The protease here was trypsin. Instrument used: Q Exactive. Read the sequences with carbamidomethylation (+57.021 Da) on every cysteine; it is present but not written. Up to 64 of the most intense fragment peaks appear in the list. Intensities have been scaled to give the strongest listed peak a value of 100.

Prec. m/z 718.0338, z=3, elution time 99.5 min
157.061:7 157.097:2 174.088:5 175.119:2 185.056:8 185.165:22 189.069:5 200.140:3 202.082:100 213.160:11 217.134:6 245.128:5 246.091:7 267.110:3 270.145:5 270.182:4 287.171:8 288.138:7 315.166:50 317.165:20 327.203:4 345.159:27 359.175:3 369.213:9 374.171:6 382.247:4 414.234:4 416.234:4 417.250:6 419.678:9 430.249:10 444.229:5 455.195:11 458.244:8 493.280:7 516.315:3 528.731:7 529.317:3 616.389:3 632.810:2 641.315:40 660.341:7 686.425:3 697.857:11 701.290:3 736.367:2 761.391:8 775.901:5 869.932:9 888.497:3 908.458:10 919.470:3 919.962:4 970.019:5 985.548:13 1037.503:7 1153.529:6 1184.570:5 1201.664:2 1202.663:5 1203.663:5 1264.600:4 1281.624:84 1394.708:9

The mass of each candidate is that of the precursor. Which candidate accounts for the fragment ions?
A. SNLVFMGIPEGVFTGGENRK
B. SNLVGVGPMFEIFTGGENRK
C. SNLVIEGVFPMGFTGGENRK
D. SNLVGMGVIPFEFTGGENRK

D, namely SNLVGMGVIPFEFTGGENRK.

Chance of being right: 99%
What each peak is: 202.08 b2 | 1281.62 y11 | 315.17 b3 | 641.32 y11^2 | 345.16 int VGMG | 185.17 int LV-CO | 697.86 y12^2 | 213.16 int LV | 908.46 y8 | 869.93 y16^2 | 1394.71 y12 | 185.06 b2-NH3 | 761.39 y7 | 287.17 a3 | 246.09 int GMG | 288.14 int VGM | 660.34 y6 | 1037.50 y9 | 374.17 int PFE | 217.13 int PF-CO | 174.09 a2 | 189.07 int GM | 775.90 y14^2 | 1184.57 y10 | 245.13 int PF | 270.18 int LVG | 1264.60 y11-NH3 | 327.20 int NLV | 414.23 b4 | 919.47 y17^2 | 157.10 int VG